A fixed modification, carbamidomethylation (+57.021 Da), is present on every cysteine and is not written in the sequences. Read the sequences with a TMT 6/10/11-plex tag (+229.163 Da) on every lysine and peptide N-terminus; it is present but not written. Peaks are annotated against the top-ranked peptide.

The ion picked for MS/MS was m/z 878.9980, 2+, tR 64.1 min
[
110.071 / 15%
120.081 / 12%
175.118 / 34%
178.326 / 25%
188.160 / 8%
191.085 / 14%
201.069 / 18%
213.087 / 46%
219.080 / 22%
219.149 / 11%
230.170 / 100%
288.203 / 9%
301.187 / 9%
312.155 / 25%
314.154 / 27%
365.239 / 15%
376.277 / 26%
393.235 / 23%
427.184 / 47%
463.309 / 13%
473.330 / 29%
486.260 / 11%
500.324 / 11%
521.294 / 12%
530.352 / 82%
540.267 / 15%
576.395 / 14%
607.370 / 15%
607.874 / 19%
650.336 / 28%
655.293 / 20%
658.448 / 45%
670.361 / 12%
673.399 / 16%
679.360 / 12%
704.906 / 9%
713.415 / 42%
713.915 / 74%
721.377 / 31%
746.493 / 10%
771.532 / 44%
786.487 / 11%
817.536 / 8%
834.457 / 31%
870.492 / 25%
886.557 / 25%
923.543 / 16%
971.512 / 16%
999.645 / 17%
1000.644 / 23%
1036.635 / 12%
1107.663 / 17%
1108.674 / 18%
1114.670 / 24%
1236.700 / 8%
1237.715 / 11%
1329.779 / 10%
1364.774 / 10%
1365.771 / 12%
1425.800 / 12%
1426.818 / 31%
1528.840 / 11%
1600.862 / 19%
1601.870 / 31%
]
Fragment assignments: 110.071: Imm-H, 175.118: y1, 230.170: tag ion, 288.203: y2, 365.239: a1, 393.235: b1, 486.260: b6++, 521.294: b2, 650.336: b3, 673.399: y6, 721.377: b4, 786.487: y7, 834.457: b5, 870.492: prec-NH3++, 923.543: y8, 971.512: b6, 1036.635: y9, 1107.663: y10, 1108.674: y10 13C, 1236.700: y11, 1364.774: y12, 1365.771: y12 13C
Candidates, best first:
1. YQEALHLGSQLLR: 99%
Intensity explained: 32%
Protein: 26S proteasome non-ATPase regulatory subunit 11 (PSMD11, O00231)
Position in protein: 143-155
Organism: Homo sapiens
Neutral mass: 1755.981 Da
Residues whose order the peaks leave open: G8-L11

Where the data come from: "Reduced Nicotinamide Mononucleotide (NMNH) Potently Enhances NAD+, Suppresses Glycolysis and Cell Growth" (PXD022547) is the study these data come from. Source organism: Homo sapiens. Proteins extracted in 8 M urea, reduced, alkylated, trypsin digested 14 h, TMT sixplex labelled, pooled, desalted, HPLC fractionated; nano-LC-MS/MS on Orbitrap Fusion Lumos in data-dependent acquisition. Recorded for this sample: material: cultured cells. The enzyme used for digestion was trypsin. Instrument: Orbitrap Fusion Lumos; fragmentation: HCD.